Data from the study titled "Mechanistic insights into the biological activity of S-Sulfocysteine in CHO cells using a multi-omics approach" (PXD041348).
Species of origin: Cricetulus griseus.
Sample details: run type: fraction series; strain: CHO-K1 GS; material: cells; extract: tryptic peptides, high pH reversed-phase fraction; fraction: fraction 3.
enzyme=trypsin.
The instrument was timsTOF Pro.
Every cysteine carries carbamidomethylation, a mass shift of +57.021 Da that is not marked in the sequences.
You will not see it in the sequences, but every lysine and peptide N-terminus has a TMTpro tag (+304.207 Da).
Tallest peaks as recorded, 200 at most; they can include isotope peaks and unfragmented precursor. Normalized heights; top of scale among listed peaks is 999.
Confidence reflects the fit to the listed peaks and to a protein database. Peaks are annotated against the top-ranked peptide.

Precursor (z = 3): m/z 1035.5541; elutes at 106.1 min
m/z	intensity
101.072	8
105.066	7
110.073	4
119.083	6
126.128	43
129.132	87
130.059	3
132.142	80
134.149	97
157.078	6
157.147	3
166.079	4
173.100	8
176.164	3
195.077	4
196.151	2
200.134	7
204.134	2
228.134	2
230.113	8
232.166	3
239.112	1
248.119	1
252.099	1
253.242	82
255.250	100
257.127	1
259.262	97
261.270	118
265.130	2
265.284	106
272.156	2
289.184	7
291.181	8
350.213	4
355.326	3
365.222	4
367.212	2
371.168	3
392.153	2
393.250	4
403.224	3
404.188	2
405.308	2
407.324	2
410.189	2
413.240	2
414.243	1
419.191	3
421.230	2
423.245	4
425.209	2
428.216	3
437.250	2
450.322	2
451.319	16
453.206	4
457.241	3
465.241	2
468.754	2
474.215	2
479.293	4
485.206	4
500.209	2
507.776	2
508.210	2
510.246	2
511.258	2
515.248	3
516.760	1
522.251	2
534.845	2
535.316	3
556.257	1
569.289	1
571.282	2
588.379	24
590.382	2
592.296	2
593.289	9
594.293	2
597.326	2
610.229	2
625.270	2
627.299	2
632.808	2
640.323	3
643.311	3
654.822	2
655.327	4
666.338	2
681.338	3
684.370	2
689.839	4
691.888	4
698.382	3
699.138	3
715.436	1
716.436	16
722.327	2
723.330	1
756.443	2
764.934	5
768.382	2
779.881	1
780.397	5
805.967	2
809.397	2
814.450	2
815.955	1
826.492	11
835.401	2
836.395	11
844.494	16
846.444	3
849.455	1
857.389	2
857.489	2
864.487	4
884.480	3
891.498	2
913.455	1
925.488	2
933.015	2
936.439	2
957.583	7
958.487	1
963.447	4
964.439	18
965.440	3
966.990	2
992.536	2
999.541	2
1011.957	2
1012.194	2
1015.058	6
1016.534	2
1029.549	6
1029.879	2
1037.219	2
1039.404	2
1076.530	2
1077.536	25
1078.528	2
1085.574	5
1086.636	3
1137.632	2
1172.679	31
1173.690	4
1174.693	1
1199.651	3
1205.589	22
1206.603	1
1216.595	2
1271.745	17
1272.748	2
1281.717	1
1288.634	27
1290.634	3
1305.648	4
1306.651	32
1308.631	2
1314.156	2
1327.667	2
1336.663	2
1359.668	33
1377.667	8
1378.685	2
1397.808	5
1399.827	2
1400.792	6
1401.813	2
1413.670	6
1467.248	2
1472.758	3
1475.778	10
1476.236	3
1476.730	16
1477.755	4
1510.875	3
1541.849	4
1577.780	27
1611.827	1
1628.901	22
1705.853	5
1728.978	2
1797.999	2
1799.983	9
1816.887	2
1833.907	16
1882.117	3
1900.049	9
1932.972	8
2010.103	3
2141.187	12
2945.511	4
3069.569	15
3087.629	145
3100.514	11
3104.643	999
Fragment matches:
3104.643: precursor
134.149: reporter
129.132: reporter
132.142: reporter
126.128: reporter
1359.668: b9-H2O
1306.651: b8
1172.679: y7
1577.780: b11
1288.634: b8-H2O
1077.536: b6
588.379: y2
1205.589: b7
1628.901: y11
964.439: b5
1271.745: y8
1833.907: b13
1476.730: b10
844.494: y4
716.436: y3
451.319: y1
2141.187: y16
836.395: b4
1900.049: y14
1932.972: b14
1377.667: b9
101.072: immonium Q
957.583: y5
1029.549: precursor-H2O+++
1705.853: b12
479.293: y5++
691.888: y9-NH3++
864.487: y12++
110.073: immonium H
350.213: y3-NH3++
1173.690: y7 M+1
2010.103: y15-H2O
965.440: b5 M+1
1199.651: y18++
1272.748: y8 M+1
465.241: b1
1816.887: b13-NH3
437.250: a1
1029.879: precursor-H2O+++ M+1
891.498: y13-NH3++
1327.667: b20++
1174.693: y7 M+2
Top candidate: CQNEQLQTAVTQQVSQIQQHK
Estimated confidence: 99%
Elemental formula: C118[13C]14H220N36[15N]4O43S; Monoisotopic mass: 3103.6330 Da; Precursor mass error: +2.4 ppm; Explained intensity: 62%; Bond coverage: 18 of 20; Stretches of unproven order: Q2-N3, S15-Q16